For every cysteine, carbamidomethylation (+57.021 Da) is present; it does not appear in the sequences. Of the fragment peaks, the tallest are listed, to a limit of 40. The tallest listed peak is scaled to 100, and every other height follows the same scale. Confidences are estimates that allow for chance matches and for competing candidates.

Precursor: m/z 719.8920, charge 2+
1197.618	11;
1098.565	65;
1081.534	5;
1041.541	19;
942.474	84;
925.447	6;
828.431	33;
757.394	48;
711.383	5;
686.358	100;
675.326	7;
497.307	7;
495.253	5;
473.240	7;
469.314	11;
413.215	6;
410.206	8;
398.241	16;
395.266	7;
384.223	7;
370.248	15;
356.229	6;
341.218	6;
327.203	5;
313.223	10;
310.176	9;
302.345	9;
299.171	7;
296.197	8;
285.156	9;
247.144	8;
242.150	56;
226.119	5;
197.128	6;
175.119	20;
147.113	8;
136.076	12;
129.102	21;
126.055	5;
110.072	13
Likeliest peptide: AGIVGVNAAPSQQAR
Confidence: 0.99
Modifications: none
Monoisotopic mass: 1437.7688 Da
Error: +0.4 ppm
Matched intensity: 73%
Bonds covered: 8 of 14
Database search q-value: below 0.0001
Fragment matches: 175.119: y1 | 242.150: b3 | 285.156: int VNA | 313.223: a4 | 327.203: int GIVG | 341.218: b4 | 398.241: b5 | 469.314: a6 | 497.307: b6 | 686.358: y6 | 711.383: precursor-NH3(2+) | 757.394: y7 | 828.431: y8 | 925.447: y9-NH3 | 942.474: y9 | 1041.541: y10 | 1081.534: y11-NH3 | 1098.565: y11

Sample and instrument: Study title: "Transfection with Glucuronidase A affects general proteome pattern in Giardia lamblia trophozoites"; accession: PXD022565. Sample origin: Giardia duodenalis assemblage B. The sample: strain: WBC6; material: trophozoites; genotype: wild type (untransfected); medium: modified TYI-S-33. Protein digestion was performed with trypsin. For these measurements the instrument was Q Exactive HF and fragmentation was done by HCD.